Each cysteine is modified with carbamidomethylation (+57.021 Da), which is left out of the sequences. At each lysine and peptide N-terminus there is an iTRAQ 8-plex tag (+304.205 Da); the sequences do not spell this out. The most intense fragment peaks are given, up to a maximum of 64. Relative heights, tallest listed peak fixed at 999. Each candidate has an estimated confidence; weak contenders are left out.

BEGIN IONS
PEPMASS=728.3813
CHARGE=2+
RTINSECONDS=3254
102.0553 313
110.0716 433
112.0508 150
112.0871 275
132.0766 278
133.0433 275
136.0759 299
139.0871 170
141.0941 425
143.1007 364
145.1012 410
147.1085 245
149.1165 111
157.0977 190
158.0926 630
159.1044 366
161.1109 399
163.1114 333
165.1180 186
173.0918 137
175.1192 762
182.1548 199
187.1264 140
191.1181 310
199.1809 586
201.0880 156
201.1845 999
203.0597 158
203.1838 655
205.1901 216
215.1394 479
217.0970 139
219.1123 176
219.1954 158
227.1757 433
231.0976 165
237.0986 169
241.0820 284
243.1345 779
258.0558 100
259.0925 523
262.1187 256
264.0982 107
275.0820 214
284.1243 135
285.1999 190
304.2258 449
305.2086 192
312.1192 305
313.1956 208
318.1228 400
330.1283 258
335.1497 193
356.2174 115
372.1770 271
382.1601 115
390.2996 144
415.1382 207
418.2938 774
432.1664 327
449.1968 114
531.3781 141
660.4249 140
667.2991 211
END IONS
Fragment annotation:
175.1192: y1 +R
335.1497: y2 +C
449.1968: y3 +N
667.2991: y5 +AF
418.2938: b1 +L
531.3781: b2 +L
660.4249: b3 +E
158.0926: y1-NH3
318.1228: y2-NH3
432.1664: y3-NH3
390.2996: a1
312.1192: int(EEA-H2O)
330.1283: int(EEA)
372.1770: int(LEE)
102.0553: imm E
112.0871: imm R-NH3
133.0433: imm C(cam)
305.2086: intact tag
Top candidate: LLEEAFNCR (0.99)
Elemental formula: C56[13C]7H102N17[15N]O19S
Monoisotopic mass: 1454.7495 Da
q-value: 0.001
From protein: Thimet oligopeptidase (Thop1, P24155)
Stretches of unproven order: A5-F6

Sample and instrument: The sample was sourced from Rattus rattus. Experimental condition: material: INS-1E insulinoma cells; strain: INS-1E. Proteolysis: trypsin. Instrument used: LTQ Orbitrap Velos. Fragmentation used: HCD.